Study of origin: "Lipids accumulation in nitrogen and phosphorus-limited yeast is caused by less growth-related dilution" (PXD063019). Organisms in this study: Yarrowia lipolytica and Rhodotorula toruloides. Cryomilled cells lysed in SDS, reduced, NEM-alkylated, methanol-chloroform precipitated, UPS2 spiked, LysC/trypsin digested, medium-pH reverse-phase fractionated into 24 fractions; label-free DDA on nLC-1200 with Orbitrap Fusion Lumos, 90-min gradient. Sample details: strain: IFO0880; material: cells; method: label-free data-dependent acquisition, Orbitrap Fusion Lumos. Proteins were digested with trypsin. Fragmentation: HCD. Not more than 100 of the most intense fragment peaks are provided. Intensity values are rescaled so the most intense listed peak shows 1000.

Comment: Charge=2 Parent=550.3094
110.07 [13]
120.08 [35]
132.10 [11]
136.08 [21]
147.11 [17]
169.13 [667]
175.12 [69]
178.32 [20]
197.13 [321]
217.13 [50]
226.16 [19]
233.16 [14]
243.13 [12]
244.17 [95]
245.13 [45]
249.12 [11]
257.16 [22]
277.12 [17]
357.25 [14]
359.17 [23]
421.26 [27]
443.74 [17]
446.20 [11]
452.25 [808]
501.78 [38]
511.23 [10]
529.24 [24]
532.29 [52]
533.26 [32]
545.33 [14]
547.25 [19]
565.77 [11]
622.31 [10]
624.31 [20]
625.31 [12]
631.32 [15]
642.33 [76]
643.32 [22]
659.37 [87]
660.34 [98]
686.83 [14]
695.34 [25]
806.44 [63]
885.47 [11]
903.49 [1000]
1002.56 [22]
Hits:
- PVPFNSTLPK	high
Modifications: none; Share of listed intensity explained: 88%; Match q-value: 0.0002; Source protein: MIF4G/MA4 domain-containing protein (FGENESH: predicted gene_1.313, A0A0K3C716); Taxon: Rhodotorula toruloides; Precursor neutral mass: 1098.604 Da
Fragment assignments:
903.49	y(8)
452.25	y(8)++
169.13	a(2)
197.13	b(2)
660.34	PFNSTL internal
244.17	y(2)
659.37	y(6)
642.33	b(6)
806.44	y(7)
217.13	PF-CO internal
245.13	PF internal
501.78	y(9)++
120.08	imm(F)
359.17	PFN internal
1002.56	y(9)
624.31	b(6)-H2O
226.16	y(2)-H2O
547.25	PFNST internal
147.11	y(1)
443.74	y(8)-NH3++
545.33	y(5)
357.25	y(3)
446.20	PFNS internal